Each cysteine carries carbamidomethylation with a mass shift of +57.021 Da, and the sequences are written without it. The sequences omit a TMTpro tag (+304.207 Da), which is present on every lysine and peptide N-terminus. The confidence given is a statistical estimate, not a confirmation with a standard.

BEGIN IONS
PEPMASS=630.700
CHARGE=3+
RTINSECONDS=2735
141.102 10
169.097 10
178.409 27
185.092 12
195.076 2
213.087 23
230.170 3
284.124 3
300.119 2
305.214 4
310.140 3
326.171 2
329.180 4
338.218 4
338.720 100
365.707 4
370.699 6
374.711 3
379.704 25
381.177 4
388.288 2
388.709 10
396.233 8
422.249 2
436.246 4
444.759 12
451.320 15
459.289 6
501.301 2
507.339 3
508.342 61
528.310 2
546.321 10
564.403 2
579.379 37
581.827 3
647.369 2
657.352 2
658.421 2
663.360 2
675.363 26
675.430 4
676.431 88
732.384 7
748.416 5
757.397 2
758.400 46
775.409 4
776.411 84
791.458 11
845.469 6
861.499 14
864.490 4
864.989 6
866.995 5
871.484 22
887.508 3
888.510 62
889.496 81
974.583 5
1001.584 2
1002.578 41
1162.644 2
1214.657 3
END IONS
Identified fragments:
338.720: y4^2
676.431: y4
776.411: b5
889.496: b6
888.510: y6
508.342: y2
758.400: b5-18
1002.578: b7
579.379: y3
675.363: b4
213.087: int(PD)
871.484: b6-18
451.320: y1
861.499: a6
444.759: y6^2
185.092: int(PD-28)
791.458: y5
169.097: int(PA)
546.321: b3
141.102: int(PA-28)
396.233: y5^2
459.289: b2
974.583: a7
748.416: a5
305.214: cleaved tag
436.246: y6-17^2
381.177: int(PDPA)
1214.657: b9
284.124: int(DPA)
310.140: int(PDP)
326.171: int(IPD)
647.369: a4
657.352: b4-18
528.310: b3-18
501.301: y7^2
658.421: y4-18
Match: PGSETIIPDPAGK (near certain)
Formula: C72[13C]14H142N16[15N]4O26 | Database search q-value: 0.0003 | From protein: Peroxiredoxin-4 (PRDX4, Q13162) | Observed mass: 1889.078 Da | Stretches of unproven order: P1-G2

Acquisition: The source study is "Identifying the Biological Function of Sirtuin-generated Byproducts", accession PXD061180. Taxon: Homo sapiens. Conditions of this sample: strain: HCT116; material: cell lysate; extract: soluble fraction after 48-58 °C heat gradient; multiplexed treatments: water control, O-acetyl-ADP-ribose, ADP-ribose, nicotinamide, NAD, AMP (1 mM each). Proteins were digested with trypsin. Fragmentation was carried out by HCD, with Orbitrap Fusion Lumos as the instrument.